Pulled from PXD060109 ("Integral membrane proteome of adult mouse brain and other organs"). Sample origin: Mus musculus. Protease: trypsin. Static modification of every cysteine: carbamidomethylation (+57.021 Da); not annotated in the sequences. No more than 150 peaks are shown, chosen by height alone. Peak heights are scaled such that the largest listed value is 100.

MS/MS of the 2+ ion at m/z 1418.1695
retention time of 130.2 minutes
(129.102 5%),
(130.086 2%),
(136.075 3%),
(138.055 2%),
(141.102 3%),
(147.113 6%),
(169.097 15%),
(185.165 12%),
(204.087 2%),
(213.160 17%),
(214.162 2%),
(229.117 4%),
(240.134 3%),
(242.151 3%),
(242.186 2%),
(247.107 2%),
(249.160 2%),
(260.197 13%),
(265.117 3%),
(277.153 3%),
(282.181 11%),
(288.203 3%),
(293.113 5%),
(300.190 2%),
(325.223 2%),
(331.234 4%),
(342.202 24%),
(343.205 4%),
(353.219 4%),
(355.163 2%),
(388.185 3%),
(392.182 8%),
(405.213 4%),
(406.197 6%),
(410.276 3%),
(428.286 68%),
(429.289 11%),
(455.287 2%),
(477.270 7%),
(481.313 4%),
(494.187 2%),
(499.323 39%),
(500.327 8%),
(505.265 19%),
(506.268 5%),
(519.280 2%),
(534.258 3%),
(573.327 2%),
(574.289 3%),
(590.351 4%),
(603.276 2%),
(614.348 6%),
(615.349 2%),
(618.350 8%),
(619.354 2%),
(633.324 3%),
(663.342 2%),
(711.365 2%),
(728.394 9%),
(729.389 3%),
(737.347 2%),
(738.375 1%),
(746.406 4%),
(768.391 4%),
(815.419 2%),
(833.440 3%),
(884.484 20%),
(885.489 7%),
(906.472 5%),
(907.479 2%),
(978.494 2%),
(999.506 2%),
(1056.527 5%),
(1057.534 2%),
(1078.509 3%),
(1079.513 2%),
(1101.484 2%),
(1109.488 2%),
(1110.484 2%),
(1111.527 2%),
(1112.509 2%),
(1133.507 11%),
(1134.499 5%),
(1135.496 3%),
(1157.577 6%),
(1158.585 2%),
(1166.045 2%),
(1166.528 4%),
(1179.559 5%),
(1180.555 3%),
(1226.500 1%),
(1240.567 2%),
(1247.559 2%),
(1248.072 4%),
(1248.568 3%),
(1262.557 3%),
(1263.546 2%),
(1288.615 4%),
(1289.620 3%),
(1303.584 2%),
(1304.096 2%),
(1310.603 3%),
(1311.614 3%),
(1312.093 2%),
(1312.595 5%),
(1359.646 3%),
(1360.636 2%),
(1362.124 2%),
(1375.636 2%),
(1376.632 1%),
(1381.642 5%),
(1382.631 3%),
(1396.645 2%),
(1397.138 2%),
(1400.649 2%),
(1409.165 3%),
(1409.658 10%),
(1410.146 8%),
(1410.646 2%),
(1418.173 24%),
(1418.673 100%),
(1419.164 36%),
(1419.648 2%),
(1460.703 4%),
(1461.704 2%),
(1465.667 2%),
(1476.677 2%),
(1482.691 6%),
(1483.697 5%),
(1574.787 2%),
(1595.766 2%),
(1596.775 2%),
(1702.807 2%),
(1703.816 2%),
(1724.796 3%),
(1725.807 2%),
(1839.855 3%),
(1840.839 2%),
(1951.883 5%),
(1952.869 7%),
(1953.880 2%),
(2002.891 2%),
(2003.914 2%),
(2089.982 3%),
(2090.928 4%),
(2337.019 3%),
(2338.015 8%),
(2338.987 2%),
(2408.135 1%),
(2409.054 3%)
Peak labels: 129.102 y1-H2O, 130.086 y1-NH3, 136.075 imm(Y), 141.102 AP-CO internal, 147.113 y1, 169.097 AP internal, 185.165 a2, 213.160 b2, 214.162 b2+i, 229.117 VE internal, 240.134 APA internal, 242.151 LQ internal, 242.186 y2-H2O, 249.160 YL-CO internal, 260.197 y2, 265.117 EY-CO internal, 277.153 YL internal, 282.181 PAL internal, 293.113 EY internal, 331.234 y3, 342.202 b3, 343.205 b3+i, 353.219 APAL internal, 355.163 DAPA internal, 388.185 EYL-H2O internal, 392.182 VEY internal, 405.213 YLQ internal, 406.197 EYL internal, 410.276 y4-H2O, 428.286 y4, 429.289 y4+i, 477.270 a4, 499.323 y5, 500.327 y5+i, 505.265 b4, 506.268 b4+i, 534.258 EYLQ internal, 590.351 a5, 614.348 y6, 615.349 y6+i, 618.350 b5, 619.354 b5+i, 711.365 y7-NH3, 728.394 y7, 746.406 b6, 815.419 b7-H2O, 833.440 b7, 884.484 y9, 885.489 y9+i, 978.494 b8-H2O, 999.506 y10, 1056.527 y11, 1057.534 y11+i, 1109.488 y21²⁺, 1133.507 b9, 1157.577 y12, 1158.585 y12+i, 1166.045 y22²⁺, 1247.559 y23²⁺, 1262.557 b10, 1288.615 y13, 1289.620 y13+i, 1303.584 y24-NH3²⁺, 1304.096 y24-NH3²⁺+i, 1312.093 y24²⁺, 1312.595 y24²⁺+i, 1359.646 y14, 1375.636 b11, 1376.632 b11+i, 1409.165 parent-H2O²⁺, 1409.658 parent-NH3²⁺, 1418.173 parent²⁺, 1460.703 y15, 1461.704 y15+i, 1476.677 b12, 1702.807 y17, 1703.816 y17+i, 1839.855 y18, 2002.891 y19, 2090.928 b19-NH3, 2337.019 b21, 2338.015 b21+i
Match: IVEYLQSYDEITAMTGDGVNDAPALK, carrying a sodium ion in place of a proton (+21.982 Da) at an undetermined site [fairly confident, 90%]
Protein match: Sarcoplasmic/endoplasmic reticulum calcium ATPase 1 (Atp2a1, Q8R429) | Protein positions: 687-712 | Precursor neutral mass: 2834.324 Da